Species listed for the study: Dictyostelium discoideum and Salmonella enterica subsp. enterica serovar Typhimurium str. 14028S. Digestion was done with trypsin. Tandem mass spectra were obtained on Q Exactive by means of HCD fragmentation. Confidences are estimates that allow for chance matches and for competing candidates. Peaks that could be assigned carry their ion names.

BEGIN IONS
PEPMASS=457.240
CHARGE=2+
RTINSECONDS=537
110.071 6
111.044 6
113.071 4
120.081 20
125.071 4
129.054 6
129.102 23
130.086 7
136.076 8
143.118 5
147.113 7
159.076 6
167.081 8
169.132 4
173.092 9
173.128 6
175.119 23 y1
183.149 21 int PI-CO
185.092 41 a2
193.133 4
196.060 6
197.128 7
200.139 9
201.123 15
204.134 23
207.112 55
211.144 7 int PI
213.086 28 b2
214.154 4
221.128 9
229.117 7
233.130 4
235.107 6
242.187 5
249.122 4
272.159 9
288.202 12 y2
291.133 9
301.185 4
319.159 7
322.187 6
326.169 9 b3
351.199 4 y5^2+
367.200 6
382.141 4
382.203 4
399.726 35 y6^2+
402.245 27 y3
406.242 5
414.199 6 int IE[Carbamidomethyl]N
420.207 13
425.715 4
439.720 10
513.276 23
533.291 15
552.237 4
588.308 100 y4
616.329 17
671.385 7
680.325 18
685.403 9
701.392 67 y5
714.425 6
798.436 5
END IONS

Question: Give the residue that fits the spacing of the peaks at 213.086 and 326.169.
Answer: The interval measures 113.083 and matches leucine or isoleucine (L/I), residue mass 113.084.

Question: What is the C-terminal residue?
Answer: R (arginine).

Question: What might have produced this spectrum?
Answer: DPIE[Carbamidomethyl]NIR
Conf.: probable, 90%

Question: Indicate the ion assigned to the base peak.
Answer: m/z 588.308 is due to y4, that is, the last 4 residues (ENIR), charge 1+.

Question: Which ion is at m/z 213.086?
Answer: The annotation at m/z 213.086 is b2, which stands for the first 2 residues (DP), charge 1+.